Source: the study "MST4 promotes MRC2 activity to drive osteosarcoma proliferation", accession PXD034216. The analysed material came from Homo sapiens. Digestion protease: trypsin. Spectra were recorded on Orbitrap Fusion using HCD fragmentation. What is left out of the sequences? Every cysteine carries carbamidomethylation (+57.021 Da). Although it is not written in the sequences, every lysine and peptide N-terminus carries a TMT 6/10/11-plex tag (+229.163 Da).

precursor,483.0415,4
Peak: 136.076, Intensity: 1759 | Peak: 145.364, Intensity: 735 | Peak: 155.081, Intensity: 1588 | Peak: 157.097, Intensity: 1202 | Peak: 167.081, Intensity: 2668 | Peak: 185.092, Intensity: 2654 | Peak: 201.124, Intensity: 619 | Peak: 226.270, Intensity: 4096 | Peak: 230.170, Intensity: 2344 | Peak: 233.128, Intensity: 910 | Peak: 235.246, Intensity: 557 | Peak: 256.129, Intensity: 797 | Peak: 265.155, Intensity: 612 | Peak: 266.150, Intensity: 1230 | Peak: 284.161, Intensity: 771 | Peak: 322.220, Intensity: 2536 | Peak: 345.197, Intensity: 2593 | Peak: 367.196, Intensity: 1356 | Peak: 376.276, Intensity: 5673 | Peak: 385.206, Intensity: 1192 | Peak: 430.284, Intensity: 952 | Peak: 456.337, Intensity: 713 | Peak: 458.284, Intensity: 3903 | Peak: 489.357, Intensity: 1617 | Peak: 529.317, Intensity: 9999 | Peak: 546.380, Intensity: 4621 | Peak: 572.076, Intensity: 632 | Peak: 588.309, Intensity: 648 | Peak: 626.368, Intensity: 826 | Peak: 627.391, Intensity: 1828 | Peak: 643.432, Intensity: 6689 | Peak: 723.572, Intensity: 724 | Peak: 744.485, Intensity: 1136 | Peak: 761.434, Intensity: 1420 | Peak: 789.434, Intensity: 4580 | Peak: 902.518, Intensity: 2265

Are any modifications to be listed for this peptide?
No reportable modification.

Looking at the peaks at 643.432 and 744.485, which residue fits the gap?
The gap is 101.053, which matches threonine (T), residue mass 101.048.

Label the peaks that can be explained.
136.076: imm Y | 155.081: int PG | 157.097: int PS-28 | 167.081: int PS-18 | 185.092: int PS | 201.124: int VT | 230.170: tag ion | 256.129: int TPG | 266.150: int PSV-18 | 284.161: int PSV | 322.220: y4^2+ | 345.197: b1 | 376.276: y1 | 385.206: int PSVT | 430.284: a2 | 458.284: b2 | 489.357: y2 | 529.317: b3 | 546.380: y3 | 626.368: b4 | 643.432: y4 | 744.485: y5 | 761.434: a5 | 789.434: b5 | 902.518: b6

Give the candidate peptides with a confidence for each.
DLAPYLPSVTPGLK
Posterior probability: 99%

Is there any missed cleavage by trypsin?
Zero.

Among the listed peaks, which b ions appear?
b1, b2, b3, b4, b5 and b6.

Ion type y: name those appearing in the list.
y1, y2, y3, y4 and y5.